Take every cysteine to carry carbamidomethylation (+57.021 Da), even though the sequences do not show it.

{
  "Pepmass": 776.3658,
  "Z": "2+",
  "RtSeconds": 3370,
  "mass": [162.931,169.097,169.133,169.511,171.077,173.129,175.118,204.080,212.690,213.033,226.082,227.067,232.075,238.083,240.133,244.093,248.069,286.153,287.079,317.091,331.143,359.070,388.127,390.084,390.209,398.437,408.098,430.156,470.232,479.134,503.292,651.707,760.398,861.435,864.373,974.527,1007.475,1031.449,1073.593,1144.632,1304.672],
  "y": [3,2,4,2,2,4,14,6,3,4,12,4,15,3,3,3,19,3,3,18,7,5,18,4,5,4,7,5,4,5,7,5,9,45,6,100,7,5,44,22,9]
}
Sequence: SCCAVLTQELSQR
Est. probability: 99%
Mods: only the fixed ones
Elemental formula: C61H106N20O23S2
Explained intensity: 72%
Order not fixed by the main ion series: S1-C2, Q8-E9, S11-Q12
Peak labels:
m/z 974.527: y8
m/z 861.435: y7
m/z 1073.593: y9
m/z 1144.632: y10
m/z 248.069: b2
m/z 232.075: int. CA
m/z 175.118: y1
m/z 760.398: y6
m/z 1304.672: y11
m/z 408.098: b3
m/z 331.143: int. CAV
m/z 503.292: y4
m/z 204.080: int. CA-CO
m/z 479.134: b4
m/z 390.209: y3
m/z 390.084: b3-H2O
m/z 286.153: y2-NH3

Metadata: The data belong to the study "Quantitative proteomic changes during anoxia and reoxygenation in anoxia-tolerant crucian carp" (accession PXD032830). The study asks how the proteome of the anoxia-tolerant crucian carp responds to anoxia and reoxygenation. Brain, heart and liver from fish kept in normoxia, five days of anoxia, or five days of anoxia plus one day of reoxygenation (six fish per group) were analysed by label-free proteomics. Conditions of this sample: organism: Carassius carassius. Digestion protease: trypsin. Instrument: Q Exactive.